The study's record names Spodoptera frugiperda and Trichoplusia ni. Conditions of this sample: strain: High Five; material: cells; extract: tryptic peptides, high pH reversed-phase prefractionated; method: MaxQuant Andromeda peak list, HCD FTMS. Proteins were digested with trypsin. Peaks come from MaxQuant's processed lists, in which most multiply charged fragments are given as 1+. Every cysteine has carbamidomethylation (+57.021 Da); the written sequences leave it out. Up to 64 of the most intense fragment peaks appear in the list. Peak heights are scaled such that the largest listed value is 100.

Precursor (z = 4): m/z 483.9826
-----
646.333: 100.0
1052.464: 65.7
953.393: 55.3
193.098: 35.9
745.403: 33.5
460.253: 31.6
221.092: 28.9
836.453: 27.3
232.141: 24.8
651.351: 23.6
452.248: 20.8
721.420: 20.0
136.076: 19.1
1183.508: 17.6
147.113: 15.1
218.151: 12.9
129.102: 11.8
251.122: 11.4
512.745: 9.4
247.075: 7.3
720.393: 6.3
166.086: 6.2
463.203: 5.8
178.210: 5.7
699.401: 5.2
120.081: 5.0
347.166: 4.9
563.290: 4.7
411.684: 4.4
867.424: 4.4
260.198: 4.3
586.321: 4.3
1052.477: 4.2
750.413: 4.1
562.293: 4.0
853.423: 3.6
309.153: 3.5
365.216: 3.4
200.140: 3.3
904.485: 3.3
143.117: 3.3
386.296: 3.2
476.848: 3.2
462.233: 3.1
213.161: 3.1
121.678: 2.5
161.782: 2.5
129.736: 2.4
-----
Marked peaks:
ion	m/z
y1	147.113
y2	218.151
y3	365.216
y4	452.248
y6	651.351
y7	750.413
b8	953.393
b9	1052.464
b10	1183.508
y1-H2O	129.102
y2-H2O	200.140
y5-H2O	562.293
y5-NH3	563.290
a2	251.122
F immonium	120.081
Candidate peptides:
1. MFVDHGHEVMVAQSFAK | almost certain, 99%
Modified residues: none; Calculated mass: 1931.9022 Da; Error: -0.5 ppm; Backbone bonds with an ion: 8 of 16; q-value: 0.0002; Protein match: Aspartate aminotransferase (LOC113493187, A0A7E5VEX4); Residues: 262-278; Order not fixed by the main ion series: M1-E8, A12-Q13